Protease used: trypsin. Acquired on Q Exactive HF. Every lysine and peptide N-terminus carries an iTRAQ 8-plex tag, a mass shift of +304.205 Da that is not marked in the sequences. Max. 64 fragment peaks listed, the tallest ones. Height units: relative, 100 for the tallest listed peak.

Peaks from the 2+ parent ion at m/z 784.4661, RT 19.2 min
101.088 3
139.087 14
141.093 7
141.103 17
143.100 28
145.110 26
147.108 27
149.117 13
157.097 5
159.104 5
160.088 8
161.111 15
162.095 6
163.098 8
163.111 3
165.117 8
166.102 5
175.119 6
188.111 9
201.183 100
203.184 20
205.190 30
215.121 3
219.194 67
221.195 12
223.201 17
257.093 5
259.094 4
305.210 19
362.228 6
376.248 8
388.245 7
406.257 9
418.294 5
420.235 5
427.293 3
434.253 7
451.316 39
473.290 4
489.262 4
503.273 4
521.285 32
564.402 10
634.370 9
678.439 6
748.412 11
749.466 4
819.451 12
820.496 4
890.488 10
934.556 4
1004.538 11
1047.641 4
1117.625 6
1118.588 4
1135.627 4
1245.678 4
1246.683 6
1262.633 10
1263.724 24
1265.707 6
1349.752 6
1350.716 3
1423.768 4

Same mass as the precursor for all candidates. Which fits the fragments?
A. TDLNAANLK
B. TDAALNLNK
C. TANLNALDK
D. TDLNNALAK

A fits best.

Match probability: 0.99
Identified fragments:
  305.210 intact tag
  406.257 b1
  451.316 y1
  503.273 b2-H2O
  521.285 b2
  564.402 y2
  634.370 b3
  678.439 y3
  748.412 b4
  819.451 b5
  890.488 b6
  934.556 y6
  1004.538 b7
  1047.641 y7
  1117.625 b8